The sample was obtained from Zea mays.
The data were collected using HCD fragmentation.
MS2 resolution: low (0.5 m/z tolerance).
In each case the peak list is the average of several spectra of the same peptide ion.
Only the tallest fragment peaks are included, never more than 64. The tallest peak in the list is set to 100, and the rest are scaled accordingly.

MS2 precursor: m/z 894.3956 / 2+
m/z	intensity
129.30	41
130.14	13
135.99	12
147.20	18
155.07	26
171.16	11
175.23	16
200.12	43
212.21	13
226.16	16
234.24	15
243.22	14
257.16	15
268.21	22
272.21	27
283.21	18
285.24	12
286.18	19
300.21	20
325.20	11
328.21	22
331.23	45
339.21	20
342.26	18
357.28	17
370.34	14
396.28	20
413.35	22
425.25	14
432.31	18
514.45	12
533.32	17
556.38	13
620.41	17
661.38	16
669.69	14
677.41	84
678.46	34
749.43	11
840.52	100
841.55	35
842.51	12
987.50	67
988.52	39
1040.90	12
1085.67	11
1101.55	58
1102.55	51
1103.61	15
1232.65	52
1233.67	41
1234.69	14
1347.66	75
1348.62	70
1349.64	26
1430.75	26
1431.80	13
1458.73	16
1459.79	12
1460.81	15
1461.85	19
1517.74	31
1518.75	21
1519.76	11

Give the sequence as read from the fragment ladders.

The precursor ion at m/z 894.3956 carries charge 2+, so its neutral mass is 1786.777 Da.

From the C-terminus, the y series, with water plus one proton (19.018) as its origin:
y1 175.23: +156.21 = R
y2 272.21: +96.98 = P
y 432.31: +160.10 = a gap (could be C + G, in either order)
y 533.32: +101.01 = T
y 620.41: +87.09 = S
y 677.41: +57.00 = G
y 840.52: +163.11 = Y
y 987.50: +146.98 = F
y 1101.55: +114.05 = N
y 1232.65: +131.10 = M
y 1347.66: +115.01 = D
y 1460.81: +113.15 = L/I
y 1517.74: +56.93 = G
What remains between the final y ion and the whole peptide (MH+)? 270.04 = a gap (could be N + R, in either order)

b series, N-terminal residue first, counted from a proton (1.007):
b 129.30: +128.29 = a gap (could be K/Q, or A + G, in either order)
b 200.12: +70.82 = A
b 328.21: +128.09 = a gap (could be K/Q, or A + G, in either order)
b 556.38: +228.17 = a gap (could be D + L/I, or E + V, or M + P, or N + N, in either order)

Between the cleavages of b 200.12 and y 1517.74, by the precursor mass: 70.93 = A

Putting the steps together: <128.29>AAGLDMNFYGST<160.10>PR. This is not a full sequence. Any L could be I.

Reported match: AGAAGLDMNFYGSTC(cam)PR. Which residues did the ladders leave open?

AG accounts for the 128.29 gap (calc. 128.059).
C(cam) accounts for the 160.10 gap (calc. 160.031).
Whole peptide: calculated 1786.777 Da, measured 1786.777.

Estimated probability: 0.99
Ions assigned: b2 = 129.30, y1 = 175.23, b3 = 200.12, a4 = 243.22, y2 = 272.21, a5 = 300.21, b5 = 328.21, a6 = 413.35, y3 = 432.31, y4 = 533.32, b7 = 556.38, y5 = 620.41, y6 = 677.41, y6 13C = 678.46, y7 = 840.52, y7 13C = 841.55, y8 = 987.50, y8 13C = 988.52, y9 = 1101.55, y9 13C = 1102.55, y10 = 1232.65, y10 13C = 1233.67, y11 = 1347.66, y11 13C = 1348.62, y12 = 1460.81, y13 = 1517.74, y13 13C = 1518.75